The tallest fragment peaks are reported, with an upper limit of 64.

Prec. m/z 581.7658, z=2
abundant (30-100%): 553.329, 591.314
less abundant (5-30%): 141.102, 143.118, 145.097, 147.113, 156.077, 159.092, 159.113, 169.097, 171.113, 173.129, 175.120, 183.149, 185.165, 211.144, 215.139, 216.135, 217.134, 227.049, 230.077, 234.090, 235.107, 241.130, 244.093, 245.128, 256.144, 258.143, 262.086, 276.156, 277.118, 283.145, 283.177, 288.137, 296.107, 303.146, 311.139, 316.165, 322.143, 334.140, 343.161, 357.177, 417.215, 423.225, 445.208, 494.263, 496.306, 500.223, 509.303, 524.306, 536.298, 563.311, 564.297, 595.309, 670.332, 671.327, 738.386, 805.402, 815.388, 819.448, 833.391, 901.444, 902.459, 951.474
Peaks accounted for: 147.113 is y1, 234.090 is a2, 258.143 is y2-H2O, 262.086 is b2, 276.156 is y2, 316.165 is int. FPA, 423.225 is y3, 445.208 is int. PAFE, 494.263 is y4, 591.314 is y5, 738.386 is y6, 901.444 is y7
Top hit: TC[Carbamidomethyl]YFPAFEK
Estimated confidence: confident
Modified residues: carbamidomethylation on C2
Molecular formula: C55H75N11O15S
Calculated monoisotopic mass: 1161.5165 Da
Backbone bonds with an ion: 7 of 8
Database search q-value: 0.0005
Protein match: Glutathione S-transferase (LOC100069318, A0A9L0RCJ2)
Position in protein: 130-138
Protein's organism: Equus caballus
Order taken from the database: T1-C2

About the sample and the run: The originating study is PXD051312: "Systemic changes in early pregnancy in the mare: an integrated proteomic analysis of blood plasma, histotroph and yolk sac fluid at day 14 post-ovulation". The sample was taken from Equus caballus. The sample was digested using trypsin. Peptide fragmentation: HCD.